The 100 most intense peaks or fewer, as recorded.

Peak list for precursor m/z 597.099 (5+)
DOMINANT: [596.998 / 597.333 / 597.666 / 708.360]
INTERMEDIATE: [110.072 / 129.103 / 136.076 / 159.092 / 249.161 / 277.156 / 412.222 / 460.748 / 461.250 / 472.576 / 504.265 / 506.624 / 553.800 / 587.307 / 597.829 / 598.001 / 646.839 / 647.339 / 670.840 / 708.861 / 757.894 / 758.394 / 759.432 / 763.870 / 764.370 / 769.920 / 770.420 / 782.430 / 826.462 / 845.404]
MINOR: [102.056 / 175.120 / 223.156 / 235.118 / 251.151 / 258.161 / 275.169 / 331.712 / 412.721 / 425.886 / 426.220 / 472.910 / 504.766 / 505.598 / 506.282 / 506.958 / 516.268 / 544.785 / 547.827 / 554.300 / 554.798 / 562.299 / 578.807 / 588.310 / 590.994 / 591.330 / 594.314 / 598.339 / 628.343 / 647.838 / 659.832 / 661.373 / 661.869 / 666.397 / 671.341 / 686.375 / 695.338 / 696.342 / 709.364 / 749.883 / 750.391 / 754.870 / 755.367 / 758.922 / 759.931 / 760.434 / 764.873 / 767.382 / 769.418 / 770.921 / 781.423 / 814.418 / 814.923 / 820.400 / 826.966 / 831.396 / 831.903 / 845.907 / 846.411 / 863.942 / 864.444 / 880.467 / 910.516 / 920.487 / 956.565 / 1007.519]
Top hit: MTQKLTPRGPDDEGYWVSPHVAFGHR
Confidence: secure
Alternatives: none
Bond coverage: 11 of 25
Protein: asparagine synthase (glutamine-hydrolyzing) (DEACI_2460, A0A8S0WZ31)
Organism: Acididesulfobacillus acetoxydans
Neutral mass: 2980.459 Da
Assigned peaks: 102.056: imm(E), 110.072: imm(H), 136.076: imm(Y), 159.092: imm(W), 175.120: y1, 412.222: y7(2+), 412.721: y7(2+) M+1, 460.748: y8(2+), 461.250: y8(2+) M+1, 504.265: y9(2+), 504.766: y9(2+) M+1, 516.268: y4, 553.800: y10(2+), 554.300: y10(2+) M+1, 554.798: y10(2+) M+2, 587.307: y5, 588.310: y5 M+1, 646.839: y11(2+), 647.339: y11(2+) M+1, 647.838: y11(2+) M+2, 670.840: b12(2+), 671.341: b12(2+) M+1, 686.375: y6, 754.870: b14-H2O(2+), 755.367: b14-H2O(2+) M+1, 763.870: b14(2+), 764.370: b14(2+) M+1, 764.873: b14(2+) M+2, 782.430: b7-H2O, 845.404: b15(2+), 845.907: b15(2+) M+1, 846.411: b15(2+) M+2, 920.487: y8, 1007.519: y9

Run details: Species: Acididesulfobacillus acetoxydans. Experimental condition: strain: DSM 29876; material: cells; medium: anoxic basal medium with glycerol and yeast extract; time: mid-exponential phase; treatment: sulfate as electron acceptor (20 mM sulfate). Digestion enzyme: trypsin. Which instrument and fragmentation? Orbitrap Exploris 480 and HCD.